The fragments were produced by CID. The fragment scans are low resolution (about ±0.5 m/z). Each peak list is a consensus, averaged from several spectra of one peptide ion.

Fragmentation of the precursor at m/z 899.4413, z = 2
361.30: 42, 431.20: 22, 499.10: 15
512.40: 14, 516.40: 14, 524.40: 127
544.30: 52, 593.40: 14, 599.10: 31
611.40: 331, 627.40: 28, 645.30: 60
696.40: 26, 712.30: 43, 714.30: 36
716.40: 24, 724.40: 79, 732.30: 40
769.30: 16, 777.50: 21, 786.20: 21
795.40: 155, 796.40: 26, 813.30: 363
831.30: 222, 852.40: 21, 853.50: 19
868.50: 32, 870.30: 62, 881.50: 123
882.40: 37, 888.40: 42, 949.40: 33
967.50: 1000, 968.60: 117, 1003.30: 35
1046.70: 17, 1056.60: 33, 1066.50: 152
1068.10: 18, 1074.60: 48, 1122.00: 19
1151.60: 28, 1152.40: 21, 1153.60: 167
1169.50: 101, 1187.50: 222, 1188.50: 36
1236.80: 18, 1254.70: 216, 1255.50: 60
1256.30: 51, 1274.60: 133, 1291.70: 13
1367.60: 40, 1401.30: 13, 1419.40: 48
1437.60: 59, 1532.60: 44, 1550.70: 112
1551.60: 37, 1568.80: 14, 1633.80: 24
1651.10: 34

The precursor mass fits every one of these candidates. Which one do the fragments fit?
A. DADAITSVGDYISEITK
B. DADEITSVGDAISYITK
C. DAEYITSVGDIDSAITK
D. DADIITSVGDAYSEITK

It's B: DADEITSVGDAISYITK. Counting the matched b and y ions gives 5 for A, 23 for B, 3 for C and 5 for D.

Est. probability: 0.99
Fragment matches: y3 (361.30), b4 (431.20), y4 (524.40), b5 (544.30), y5 (611.40), b6-H2O (627.40), b6 (645.30), b7-H2O (714.30), y6 (724.40), b7 (732.30), y7-H2O (777.50), y7 (795.40), y7 isotope (796.40), b8-H2O (813.30), b8 (831.30), b9-H2O (870.30), b9 (888.40), y9-H2O (949.40), y9 (967.50), y9 isotope (968.60), b10 (1003.30), y10 (1066.50), y11 (1153.60), b12-H2O (1169.50), b12 (1187.50), b12 isotope (1188.50), y12 (1254.70), y12 isotope (1255.50), b13 (1274.60), y13 (1367.60), b14 (1437.60), b15 (1550.70), b15 isotope (1551.60), b16-H2O (1633.80)